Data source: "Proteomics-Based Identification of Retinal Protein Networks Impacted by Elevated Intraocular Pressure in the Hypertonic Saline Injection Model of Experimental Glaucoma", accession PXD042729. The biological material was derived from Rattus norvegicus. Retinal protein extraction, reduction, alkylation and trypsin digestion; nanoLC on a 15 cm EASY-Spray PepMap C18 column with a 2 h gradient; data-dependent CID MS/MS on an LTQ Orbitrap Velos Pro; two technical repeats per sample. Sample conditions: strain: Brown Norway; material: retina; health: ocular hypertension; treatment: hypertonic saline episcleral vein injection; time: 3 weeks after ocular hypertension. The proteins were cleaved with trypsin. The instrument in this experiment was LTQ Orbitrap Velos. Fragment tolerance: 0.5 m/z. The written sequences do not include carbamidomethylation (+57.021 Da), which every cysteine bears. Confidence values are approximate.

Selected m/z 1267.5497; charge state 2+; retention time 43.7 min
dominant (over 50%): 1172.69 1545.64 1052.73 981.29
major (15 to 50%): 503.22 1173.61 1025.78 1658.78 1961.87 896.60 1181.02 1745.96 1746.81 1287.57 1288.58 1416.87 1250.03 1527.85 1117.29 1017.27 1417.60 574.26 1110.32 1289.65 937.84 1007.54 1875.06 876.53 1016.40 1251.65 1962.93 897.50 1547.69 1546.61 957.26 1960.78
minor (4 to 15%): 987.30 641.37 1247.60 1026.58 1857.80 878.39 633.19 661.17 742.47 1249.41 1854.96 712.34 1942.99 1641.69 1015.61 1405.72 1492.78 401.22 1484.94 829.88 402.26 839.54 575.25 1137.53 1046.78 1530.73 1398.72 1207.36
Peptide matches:
#1 (+42.01)-MEEAASQSLEEDFEGQATHTGPK (confidence 99%)
Modified residues: acetylation on the N-terminus; Theoretical neutral mass: 2533.0915 Da; Mass error: -2.6 ppm; Share of listed intensity explained: 59%; Backbone bonds with an ion: 13 of 22; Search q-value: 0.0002; Species: Rattus norvegicus; Observed mass: 2533.085 Da
Identified fragments: y11 at 1172.69 | y14 at 1545.64 | y18 2+ at 981.29 | b4 at 503.22 | y11 M+1 at 1173.61 | y10 at 1025.78 | y15 at 1658.78 | y9 at 896.60 | y22 2+ at 1181.02 | y16 at 1745.96 | y16 M+1 at 1746.81 | y12 at 1287.57 | y12 M+1 at 1288.58 | y13 at 1416.87 | b5 at 574.26 | y17 2+ at 937.84 | y10-H2O or y19-H2O 2+ at 1007.54 | b8 at 876.53 | y9 M+1 at 897.50 | y14 M+1 at 1546.61 | y18 at 1960.78 | b11 at 1247.60 | a6 at 633.19 | b6 at 661.17 | y18-H2O at 1942.99 | b13-NH3 at 1492.78 | y15 2+ at 829.88 | y8 at 839.54 | b5 M+1 at 575.25 | y13-H2O at 1398.72